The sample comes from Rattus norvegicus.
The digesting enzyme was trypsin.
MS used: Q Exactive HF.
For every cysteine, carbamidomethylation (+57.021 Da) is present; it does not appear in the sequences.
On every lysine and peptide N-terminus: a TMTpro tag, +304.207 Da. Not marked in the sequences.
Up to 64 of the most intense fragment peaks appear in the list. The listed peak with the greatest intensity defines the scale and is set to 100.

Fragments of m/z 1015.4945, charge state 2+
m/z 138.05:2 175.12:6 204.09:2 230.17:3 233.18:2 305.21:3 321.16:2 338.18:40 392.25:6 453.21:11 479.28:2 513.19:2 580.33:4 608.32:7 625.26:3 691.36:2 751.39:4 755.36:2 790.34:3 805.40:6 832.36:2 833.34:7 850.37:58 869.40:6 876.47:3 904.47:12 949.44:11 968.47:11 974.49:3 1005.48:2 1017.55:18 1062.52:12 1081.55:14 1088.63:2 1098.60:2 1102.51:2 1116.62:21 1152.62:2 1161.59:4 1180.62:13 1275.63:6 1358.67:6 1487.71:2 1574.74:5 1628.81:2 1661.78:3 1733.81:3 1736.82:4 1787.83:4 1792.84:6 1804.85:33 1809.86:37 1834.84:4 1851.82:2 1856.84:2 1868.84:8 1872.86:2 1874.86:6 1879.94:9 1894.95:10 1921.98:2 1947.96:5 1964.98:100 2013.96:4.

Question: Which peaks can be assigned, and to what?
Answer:
  175.12 y1
  338.18 y2
  453.21 y3
  625.26 y5
  850.37 y7
  949.44 y8
  1062.52 y9
  1161.59 y10
  1275.63 y11
  392.25 b1
  479.28 b2
  608.32 b3
  755.36 b4
  869.40 b5
  968.47 b6
  1081.55 b7
  1180.62 b8
  321.16 y2-NH3
  832.36 y7-H2O
  833.34 y7-NH3
  1358.67 y12-CH4SO
  1487.71 y13-CH4SO
  1574.74 y14-CH4SO
  691.36 b4-CH4SO
  805.40 b5-CH4SO
  904.47 b6-CH4SO
  1017.55 b7-CH4SO
  1116.62 b8-CH4SO
  1628.81 b13-CH4SO
  580.33 a3
  1152.62 a8
  513.19 PQGDD internal
  305.21 cleaved tag

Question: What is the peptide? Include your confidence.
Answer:
1) SSEM(ox)NVLVPQGDDYR (firm)

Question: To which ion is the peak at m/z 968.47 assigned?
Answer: The signal at m/z 968.47 is annotated b6: the first 6 residues (SSEMNV), charge 1+.

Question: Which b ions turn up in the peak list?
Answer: b1, b2, b3, b4, b5, b6, b7 and b8.

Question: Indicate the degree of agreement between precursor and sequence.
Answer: The m/z should be 1015.4946 in theory, so the error is -0.1 ppm.

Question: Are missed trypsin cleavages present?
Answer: Count: 0.